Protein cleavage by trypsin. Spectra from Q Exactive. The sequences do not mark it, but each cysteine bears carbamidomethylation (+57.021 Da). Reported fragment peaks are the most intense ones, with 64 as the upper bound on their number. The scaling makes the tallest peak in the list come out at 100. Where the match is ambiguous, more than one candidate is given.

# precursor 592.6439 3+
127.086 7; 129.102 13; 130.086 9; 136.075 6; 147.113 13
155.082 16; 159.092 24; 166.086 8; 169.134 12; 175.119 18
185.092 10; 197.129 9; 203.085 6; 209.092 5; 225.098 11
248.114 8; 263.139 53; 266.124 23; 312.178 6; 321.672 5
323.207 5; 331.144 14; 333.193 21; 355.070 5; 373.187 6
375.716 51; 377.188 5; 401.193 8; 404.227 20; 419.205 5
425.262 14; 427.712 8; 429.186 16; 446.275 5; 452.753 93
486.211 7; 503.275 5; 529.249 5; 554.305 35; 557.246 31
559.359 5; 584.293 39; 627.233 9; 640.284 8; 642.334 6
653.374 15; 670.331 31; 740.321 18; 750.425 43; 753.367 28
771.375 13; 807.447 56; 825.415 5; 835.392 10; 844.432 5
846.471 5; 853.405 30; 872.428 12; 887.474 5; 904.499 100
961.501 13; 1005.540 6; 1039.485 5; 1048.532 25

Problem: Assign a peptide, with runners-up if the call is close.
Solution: GAHYGALTTPGPVELHR [firm]

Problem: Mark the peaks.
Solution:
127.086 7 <internal-PG-CO>; 129.102 13 <?>; 130.086 9 <?>; 136.075 6 <Imm-Y>; 147.113 13 <?>
155.082 16 <internal-PG>; 159.092 24 <?>; 166.086 8 <?>; 169.134 12 <internal-PV-CO>; 175.119 18 <y1>
185.092 10 <?>; 197.129 9 <internal-PV>; 203.085 6 <?>; 209.092 5 <?>; 225.098 11 <?>
248.114 8 <b3-H2O>; 263.139 53 <?>; 266.124 23 <b3>; 312.178 6 <y2>; 321.672 5 <?>
323.207 5 <?>; 331.144 14 <?>; 333.193 21 <?>; 355.070 5 <?>; 373.187 6 <?>
375.716 51 <y6^2>; 377.188 5 <b8-H2O^2>; 401.193 8 <a4>; 404.227 20 <y7^2>; 419.205 5 <?>
425.262 14 <y3>; 427.712 8 <b9-H2O^2>; 429.186 16 <b4>; 446.275 5 <?>; 452.753 93 <y8^2>
486.211 7 <b5>; 503.275 5 <y9^2>; 529.249 5 <a6>; 554.305 35 <y4>; 557.246 31 <b6>
559.359 5 <?>; 584.293 39 <?>; 627.233 9 <?>; 640.284 8 <?>; 642.334 6 <a7>
653.374 15 <y5>; 670.331 31 <b7>; 740.321 18 <?>; 750.425 43 <y6>; 753.367 28 <b8-H2O>
771.375 13 <b8>; 807.447 56 <y7>; 825.415 5 <?>; 835.392 10 <?>; 844.432 5 <a9>
846.471 5 <?>; 853.405 30 <?>; 872.428 12 <b9>; 887.474 5 <y8-NH3>; 904.499 100 <y8>
961.501 13 <?>; 1005.540 6 <y9>; 1039.485 5 <?>; 1048.532 25 <?>
Probable co-eluting peptide: HSDTGELLWK, charge 2, m/z 593.30; its peaks: 147.11 [y1]; 225.10 [b2]; 333.19 [y2]; 446.28 [y3]; 559.36 [y4]; 627.23 [b6]; 740.32 [b7]; 846.47 [y7]; 853.41 [b8]; 961.50 [y8]; 1039.49 [b9]; 1048.53 [y9]